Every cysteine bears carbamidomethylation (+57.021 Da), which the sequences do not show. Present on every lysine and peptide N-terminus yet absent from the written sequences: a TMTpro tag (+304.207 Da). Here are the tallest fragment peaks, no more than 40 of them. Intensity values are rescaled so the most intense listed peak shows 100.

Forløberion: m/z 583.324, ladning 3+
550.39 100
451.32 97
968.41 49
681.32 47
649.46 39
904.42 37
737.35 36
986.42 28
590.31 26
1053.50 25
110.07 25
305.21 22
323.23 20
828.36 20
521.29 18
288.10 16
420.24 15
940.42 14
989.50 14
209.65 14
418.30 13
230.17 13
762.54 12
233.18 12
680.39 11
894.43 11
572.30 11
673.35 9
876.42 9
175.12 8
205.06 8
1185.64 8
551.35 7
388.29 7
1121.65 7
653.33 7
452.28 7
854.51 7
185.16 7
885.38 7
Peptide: DTCM(ox)GTLVVK
Probability: 99%
Molecular formula: C62[13C]14H132N14[15N]4O23S2; Calculated mass: 1746.9505 Da; Matched intensity: 56%; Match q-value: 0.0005; From protein: Complement C3 (C3, A0A9F2KVZ1); Order not shown by the fragments: none
What each peak is: {"550.39": "y2+", "451.32": "y1+", "968.41": "b6-H2O+", "681.32": "b3+", "649.46": "y3+", "986.42": "b6+", "305.21": "whole tag", "828.36": "b4+", "521.29": "b2+", "420.24": "b1+", "762.54": "y4+", "205.06": "internal M(ox)G", "653.33": "a3+", "885.38": "b5+"}

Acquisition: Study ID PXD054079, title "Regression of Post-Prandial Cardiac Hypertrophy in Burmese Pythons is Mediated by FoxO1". Source organism: Python bivittatus. Sample details: material: heart ventricle tissue; mixed: pooled feeding timepoints (TMT multiplex). The sample was digested using trypsin. Mass spectrometer: Q Exactive HF-X. Processing: isotope clusters collapsed and converted to charge 1; other peaks left as measured.